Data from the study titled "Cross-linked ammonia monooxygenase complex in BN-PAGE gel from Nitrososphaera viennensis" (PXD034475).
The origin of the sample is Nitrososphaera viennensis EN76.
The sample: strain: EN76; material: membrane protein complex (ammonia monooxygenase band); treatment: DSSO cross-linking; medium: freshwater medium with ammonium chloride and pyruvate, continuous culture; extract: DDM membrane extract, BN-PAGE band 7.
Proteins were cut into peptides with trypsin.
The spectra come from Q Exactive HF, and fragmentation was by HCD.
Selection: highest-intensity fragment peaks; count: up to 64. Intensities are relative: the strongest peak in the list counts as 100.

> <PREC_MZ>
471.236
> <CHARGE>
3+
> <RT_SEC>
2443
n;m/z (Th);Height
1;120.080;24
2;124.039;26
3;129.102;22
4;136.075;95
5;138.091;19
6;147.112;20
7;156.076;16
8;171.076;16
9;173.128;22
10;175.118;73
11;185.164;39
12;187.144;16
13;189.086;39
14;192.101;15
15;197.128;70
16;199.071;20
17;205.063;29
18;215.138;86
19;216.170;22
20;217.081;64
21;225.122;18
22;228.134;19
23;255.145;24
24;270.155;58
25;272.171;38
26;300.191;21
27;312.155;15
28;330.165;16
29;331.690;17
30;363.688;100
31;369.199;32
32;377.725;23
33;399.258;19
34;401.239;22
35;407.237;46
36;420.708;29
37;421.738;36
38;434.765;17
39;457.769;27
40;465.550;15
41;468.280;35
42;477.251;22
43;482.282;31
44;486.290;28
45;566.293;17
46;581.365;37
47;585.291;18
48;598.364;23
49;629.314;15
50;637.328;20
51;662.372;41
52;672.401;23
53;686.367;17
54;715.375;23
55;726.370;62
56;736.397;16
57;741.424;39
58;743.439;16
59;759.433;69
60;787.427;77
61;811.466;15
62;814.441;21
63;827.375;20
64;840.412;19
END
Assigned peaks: 175.118 = y1 +R | 369.199 = y3 +GH | 482.282 = y4 +L | 629.314 = y5 +M[Oxidation] | 726.370 = y6 +P | 363.688 = y6++ | 840.412 = y7 +N | 420.708 = y7++ | 477.251 = y8++ +I | 585.291 = y10++ +SE | 330.165 = b3 +ELS | 662.372 = y6-CH4SO | 331.690 = y6-CH4SO++ | 225.122 = b2-H2O | 312.155 = b3-H2O | 215.138 = a2
ID: ELSEINPM[Oxidation]LGHR [very strong]
Modified residues: oxidation on M8; Share of listed intensity explained: 29%; Bond coverage: 9 of 11; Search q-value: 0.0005; Protein match: pyruvate, phosphate dikinase (ppdK, A0A060HQ59); Residues: 662-673; Neutral mass: 1410.686 Da; Residues whose order the peaks leave open: E1-L2, G10-H11